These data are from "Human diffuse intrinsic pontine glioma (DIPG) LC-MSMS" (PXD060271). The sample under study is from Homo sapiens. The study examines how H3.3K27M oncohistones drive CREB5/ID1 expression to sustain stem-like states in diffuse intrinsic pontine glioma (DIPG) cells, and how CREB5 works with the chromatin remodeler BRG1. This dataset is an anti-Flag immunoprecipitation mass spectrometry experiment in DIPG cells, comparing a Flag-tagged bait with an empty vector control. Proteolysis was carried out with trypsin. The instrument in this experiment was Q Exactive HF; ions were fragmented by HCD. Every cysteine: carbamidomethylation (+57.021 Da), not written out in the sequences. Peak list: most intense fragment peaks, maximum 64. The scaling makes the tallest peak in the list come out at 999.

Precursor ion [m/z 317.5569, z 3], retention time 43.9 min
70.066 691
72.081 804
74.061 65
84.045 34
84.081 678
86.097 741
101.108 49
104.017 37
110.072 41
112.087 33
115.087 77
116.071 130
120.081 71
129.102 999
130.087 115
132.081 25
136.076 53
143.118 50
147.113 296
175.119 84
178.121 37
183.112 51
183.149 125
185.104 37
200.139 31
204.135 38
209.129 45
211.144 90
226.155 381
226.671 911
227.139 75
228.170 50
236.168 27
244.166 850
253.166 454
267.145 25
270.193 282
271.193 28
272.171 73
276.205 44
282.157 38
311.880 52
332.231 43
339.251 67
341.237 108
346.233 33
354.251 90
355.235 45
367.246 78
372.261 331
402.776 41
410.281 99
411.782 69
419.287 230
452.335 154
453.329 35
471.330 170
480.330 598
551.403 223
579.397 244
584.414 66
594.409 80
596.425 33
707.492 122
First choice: LRIVKPPK
Probability: 0.70
Other candidates: LRIVPKPK (0.15)
The order of two neighbouring residues is in doubt.
Peak assignments for the first candidate:
70.066,imm. P
72.081,imm. V
74.061,y1++
84.081,imm. K-NH3
86.097,imm. L/I
101.108,imm. K
112.087,imm. R-NH3
129.102,y1-H2O
130.087,y1-NH3
147.113,y1
226.155,y2-H2O
227.139,y2-NH3
228.170,int. VK
244.166,y2
253.166,b2-NH3
270.193,b2
311.880,parent-NH3+++
341.237,y6++
354.251,b6++
402.776,b7++
419.287,y7++
707.492,b6